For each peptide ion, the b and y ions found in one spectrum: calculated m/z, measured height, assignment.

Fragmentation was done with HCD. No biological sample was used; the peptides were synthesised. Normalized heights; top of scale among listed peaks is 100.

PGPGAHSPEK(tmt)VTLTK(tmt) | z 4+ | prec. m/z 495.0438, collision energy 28
155.081  32 "b2"
239.165  6 "y2 2+"
259.130  33 "b6 2+"
295.707  3 "y3 2+"
302.646  50 "b7 2+"
309.156  1 "b4"
346.231  1 "y4 2+"
351.172  1 "b8 2+"
376.276  22 "y1"
380.193  10 "b5"
396.551  12 "b10 3+"
415.693  5 "b9 2+"
429.573  32 "b11 3+"
458.630  41 "y8 3+"
463.256  26 "b12 3+"
477.323  61 "y2"
487.641  7 "y9 3+"
500.951  10 "b13 3+"
517.252  12 "b6"
533.327  7 "y10 3+"
534.633  3 "b14 3+"
557.006  2 "y11 3+"
574.394  11 "y6 2+"
576.014  7 "y12 3+"
590.407  29 "y3"
594.322  7 "b10 2+"
604.284  9 "b7"
608.365  89 "y13 3+"
627.372  100 "y14 3+"
638.916  5 "y7 2+"
643.856  8 "b11 2+"
687.442  75 "y8 2+"
691.455  20 "y4"
694.380  6 "b12 2+"
730.958  17 "y9 2+"
750.922  2 "b13 2+"
790.524  3 "y5"
799.488  1 "y10 2+"

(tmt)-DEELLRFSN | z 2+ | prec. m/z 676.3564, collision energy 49
133.061  15 "y1"
220.093  8 "y2"
345.197  35 "b1"
474.240  40 "b2"
493.279  3 "b6 2+"
523.262  1 "y4"
603.282  100 "b3"
716.366  34 "b4"
829.450  6 "b5"

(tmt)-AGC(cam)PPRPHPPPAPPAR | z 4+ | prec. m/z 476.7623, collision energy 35
175.119  6 "y1"
220.634  7 "y4 2+"
301.207  1 "b1"
304.679  6 "y6 2+"
343.209  6 "y3"
353.206  18 "y7 2+"
358.229  1 "b2"
368.197  3 "b8 3+"
400.548  2 "b9 3+"
401.732  5 "y8 2+"
434.737  9 "b6 2+"
440.262  20 "y4"
483.263  5 "b7 2+"
511.299  7 "y5"
518.259  6 "b3"
551.793  100 "b8 2+"
600.319  3 "b9 2+"
608.352  36 "y6"
705.404  14 "y7"
732.890  2 "b12 2+"
965.519  1 "b7"

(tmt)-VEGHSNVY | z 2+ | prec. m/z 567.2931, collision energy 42
182.081  5 "y1"
281.150  1 "y2"
326.684  60 "b4 2+"
329.239  9 "b1"
370.200  33 "b5 2+"
427.222  20 "b6 2+"
458.281  30 "b2"
476.756  2 "b7 2+"
515.303  100 "b3"
652.362  17 "b4"
739.394  5 "b5"
853.437  4 "b6"

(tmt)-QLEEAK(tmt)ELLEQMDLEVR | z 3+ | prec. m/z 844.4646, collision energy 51
175.119  100 "y1"
274.187  96 "y2"
358.229  90 "b1"
403.230  6 "y3"
471.313  30 "b2"
516.314  52 "y4"
579.350  15 "b6 2+"
600.355  36 "b3"
631.341  5 "y5"
643.871  30 "b7 2+"
700.414  12 "b8 2+"
729.398  31 "b4"
756.956  3 "b9 2+"
762.381  3 "y6"
800.435  20 "b5"
821.477  3 "b10 2+"
885.506  2 "b11 2+"
890.440  5 "y7"
1019.483  3 "y8"
1129.603  4 "b15 2+"
1245.651  3 "y10"

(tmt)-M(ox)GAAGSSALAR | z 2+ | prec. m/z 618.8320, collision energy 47
175.119  100 "y1"
246.156  10 "y2"
359.240  6 "y3"
377.206  2 "b1"
430.277  14 "y4"
434.227  2 "b2"
505.264  6 "b3"
517.309  14 "y5"
576.301  3 "b4"
604.341  6 "y6"
633.323  6 "b5"
661.363  12 "y7"
720.355  2 "b6"
732.400  9 "y8"
803.437  16 "y9"
807.387  4 "b7"
860.458  45 "y10"
878.424  3 "b8"

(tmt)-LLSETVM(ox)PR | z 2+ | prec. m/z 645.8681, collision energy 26
175.119  12 "y1"
272.172  26 "y2"
343.254  100 "b1"
456.338  53 "b2"
518.276  5 "y4"
543.370  17 "b3"
619.323  31 "y5"
672.413  50 "b4"
748.366  7 "y6"
773.461  38 "b5"
835.398  38 "y7"
872.529  50 "b6"
948.482  59 "y8"
1019.564  51 "b7"

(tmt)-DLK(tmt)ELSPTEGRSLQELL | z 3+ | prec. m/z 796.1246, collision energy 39
132.102  10 "y1"
245.186  10 "y2"
345.197  91 "b1"
374.229  4 "y3"
408.273  18 "b3 2+"
458.281  23 "b2"
472.794  100 "b4 2+"
529.337  41 "b5 2+"
572.853  55 "b6 2+"
671.903  12 "b8 2+"
736.424  23 "b9 2+"
764.935  9 "b10 2+"
815.539  4 "b3"
886.501  5 "b12 2+"
915.526  30 "y8"
943.043  4 "b13 2+"
944.582  9 "b4"
965.046  5 "y15 2+"
1007.073  4 "b14 2+"
1021.588  11 "y16 2+"
1044.568  7 "y9"
1057.666  4 "b5"
1144.698  5 "b6"
1242.669  26 "y11"
1329.701  17 "y12"
1442.785  10 "y13"

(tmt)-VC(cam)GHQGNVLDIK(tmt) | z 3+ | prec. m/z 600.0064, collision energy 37
329.239  10 "b1"
342.178  29 "b4 2+"
376.276  53 "y1"
406.208  50 "b5 2+"
434.718  42 "b6 2+"
489.269  12 "b2"
489.360  75 "y2"
491.740  100 "b7 2+"
541.274  28 "b8 2+"
546.291  29 "b3"
597.816  3 "b9 2+"
604.387  69 "y3"
683.350  51 "b4"
717.471  64 "y4"
735.390  2 "y11 2+"
811.408  5 "b5"
816.539  14 "y5"
868.430  2 "b6"
930.582  6 "y6"
982.473  5 "b7"
987.604  16 "y7"
1115.662  1 "y8"

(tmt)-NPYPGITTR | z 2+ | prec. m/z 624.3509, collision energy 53
175.119  42 "y1"
276.167  10 "y2"
344.213  100 "b1"
377.214  5 "y3"
441.266  22 "b2"
490.298  1 "y4"
547.320  4 "y5"
604.329  17 "b3"
644.373  9 "y6"
701.382  1 "b4"
758.403  6 "b5"
904.489  3 "y8"

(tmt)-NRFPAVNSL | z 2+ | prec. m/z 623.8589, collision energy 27
132.102  2 "y1"
219.134  23 "y2"
333.177  19 "y3"
344.213  5 "b1"
372.721  4 "b4 2+"
408.240  14 "b5 2+"
432.245  3 "y4"
457.774  32 "b6 2+"
500.314  12 "b2"
514.796  72 "b7 2+"
558.312  100 "b8 2+"
600.335  26 "y6"
647.383  19 "b3"
747.404  9 "y7"
815.473  3 "b5"
914.541  15 "b6"
1028.584  9 "b7"

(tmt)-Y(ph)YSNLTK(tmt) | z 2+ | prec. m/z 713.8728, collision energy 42
376.276  100 "y1"
473.200  98 "b1"
477.323  64 "y2"
590.407  28 "y3"
636.263  29 "b2"
704.450  21 "y4"
723.295  15 "b3"
791.482  27 "y5"
837.338  62 "b4"
950.422  21 "b5"
954.546  24 "y6"
1051.470  6 "b6"

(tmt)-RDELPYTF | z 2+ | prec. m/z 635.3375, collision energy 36
166.086  45 "y1"
267.134  39 "y2"
372.216  30 "b4 2+"
386.271  9 "b1"
420.742  100 "b5 2+"
501.298  23 "b2"
502.274  47 "b6 2+"
527.250  8 "y4"
552.798  26 "b7 2+"
630.341  47 "b3"
743.425  43 "b4"
1003.541  28 "b6"